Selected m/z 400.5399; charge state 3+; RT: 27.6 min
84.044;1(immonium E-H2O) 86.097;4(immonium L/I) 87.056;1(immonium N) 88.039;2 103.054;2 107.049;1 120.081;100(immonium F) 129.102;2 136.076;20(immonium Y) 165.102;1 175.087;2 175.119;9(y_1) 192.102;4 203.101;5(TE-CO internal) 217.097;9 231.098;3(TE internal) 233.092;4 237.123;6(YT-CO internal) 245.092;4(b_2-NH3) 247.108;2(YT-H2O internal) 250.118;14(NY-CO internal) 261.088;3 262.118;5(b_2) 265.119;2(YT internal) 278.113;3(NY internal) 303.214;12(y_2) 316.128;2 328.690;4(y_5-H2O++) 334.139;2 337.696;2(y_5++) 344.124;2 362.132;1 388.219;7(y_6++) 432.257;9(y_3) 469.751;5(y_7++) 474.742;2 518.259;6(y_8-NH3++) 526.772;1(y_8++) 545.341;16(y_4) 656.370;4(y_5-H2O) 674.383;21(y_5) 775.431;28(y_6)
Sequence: FNYTELEKR
Confidence in the match: 99%
PTMs: none; Chemical formula: C54H82N14O17; Calculated monoisotopic mass: 1198.5982 Da; Precursor error: -0.3 ppm; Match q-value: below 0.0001; From protein: UBC core domain-containing protein (SMACR_04345, A0A8S9A0L8); Position in protein: 269-277; Measured neutral mass: 1198.598 Da

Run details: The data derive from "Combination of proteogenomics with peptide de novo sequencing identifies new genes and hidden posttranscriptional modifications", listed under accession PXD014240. The sample was prepared from Sordaria macrospora. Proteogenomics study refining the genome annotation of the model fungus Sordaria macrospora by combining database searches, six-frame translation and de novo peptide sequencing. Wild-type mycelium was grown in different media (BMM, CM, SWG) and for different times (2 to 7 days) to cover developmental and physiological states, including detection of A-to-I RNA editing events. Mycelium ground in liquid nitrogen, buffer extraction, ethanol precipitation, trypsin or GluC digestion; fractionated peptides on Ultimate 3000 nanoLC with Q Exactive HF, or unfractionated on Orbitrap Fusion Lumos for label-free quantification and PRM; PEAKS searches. The sample: strain: R19027 (wild type); genotype: wild type; genome: PRJNA391581; material: mycelium; time: 7 days; medium: BMM liquid medium; method: trypsin digestion, pH 8. Cleaved with trypsin.